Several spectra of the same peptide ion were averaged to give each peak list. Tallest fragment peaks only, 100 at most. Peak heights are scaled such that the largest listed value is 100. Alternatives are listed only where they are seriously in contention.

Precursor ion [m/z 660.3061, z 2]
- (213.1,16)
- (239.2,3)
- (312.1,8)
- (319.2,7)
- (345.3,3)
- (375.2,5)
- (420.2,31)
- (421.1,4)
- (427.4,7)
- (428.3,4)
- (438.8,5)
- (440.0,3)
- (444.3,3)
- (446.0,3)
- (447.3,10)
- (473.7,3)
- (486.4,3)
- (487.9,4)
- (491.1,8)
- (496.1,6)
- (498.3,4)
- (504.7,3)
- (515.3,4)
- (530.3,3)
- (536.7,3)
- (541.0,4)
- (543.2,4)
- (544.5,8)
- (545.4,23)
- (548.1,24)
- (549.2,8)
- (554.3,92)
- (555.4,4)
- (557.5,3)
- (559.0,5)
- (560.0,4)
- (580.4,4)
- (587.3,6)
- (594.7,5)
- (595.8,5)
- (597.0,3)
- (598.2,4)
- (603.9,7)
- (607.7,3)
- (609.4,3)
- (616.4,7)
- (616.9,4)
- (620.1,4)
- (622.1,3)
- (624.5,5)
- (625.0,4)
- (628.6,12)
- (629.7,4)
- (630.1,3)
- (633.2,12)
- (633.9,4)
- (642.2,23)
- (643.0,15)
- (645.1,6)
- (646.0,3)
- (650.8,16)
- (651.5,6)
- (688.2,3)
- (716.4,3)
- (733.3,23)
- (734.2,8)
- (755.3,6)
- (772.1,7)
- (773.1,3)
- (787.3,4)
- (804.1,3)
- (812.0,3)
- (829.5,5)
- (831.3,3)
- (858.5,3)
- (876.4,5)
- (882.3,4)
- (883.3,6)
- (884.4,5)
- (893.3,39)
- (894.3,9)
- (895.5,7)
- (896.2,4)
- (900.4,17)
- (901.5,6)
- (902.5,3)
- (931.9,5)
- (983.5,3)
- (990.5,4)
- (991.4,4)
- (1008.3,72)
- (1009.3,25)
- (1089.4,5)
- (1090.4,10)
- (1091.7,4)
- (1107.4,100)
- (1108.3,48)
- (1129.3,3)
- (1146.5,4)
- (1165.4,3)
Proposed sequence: IVVDC(+57.02)ANGATYH
Estimated confidence: confident
Elemental formula: C56H86N16O19S
Share of listed intensity explained: 64%
Cleavages seen: 8 of 11
Protein match: Phosphoglucosamine mutase (glmM, P31120)
Position in protein: 177-188
Order not fixed by the main ion series: I1-V2, A6-N7, Y11-H12
Assigned peaks:
* 319.2 = y2
* 420.2 = y3
* 491.1 = y4
* 548.1 = y5
* 733.3 = y7
* 893.3 = y8
* 447.3 = y8 2+
* 1008.3 = y9
* 1107.4 = y10
* 554.3 = y10 2+
* 213.1 = b2
* 312.1 = b3
* 587.3 = b5
* 900.4 = b9
* 1089.4 = y10-H2O
* 1090.4 = y10-NH3
* 545.4 = y10-H2O 2+
* 755.3 = b7-NH3
* 882.3 = b9-H2O
* 883.3 = b9-NH3
* 983.5 = b10-H2O
* 1146.5 = b11-H2O
* 421.1 = y3 iso1
* 549.2 = y5 iso1
* 734.2 = y7 iso1
* 894.3 = y8 iso1
* 901.5 = b9 iso1
* 1009.3 = y9 iso1
* 1108.3 = y10 iso1

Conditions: Organism(s): Escherichia coli. Acquired with CID fragmentation. Fragment m/z values are accurate only to about 0.5.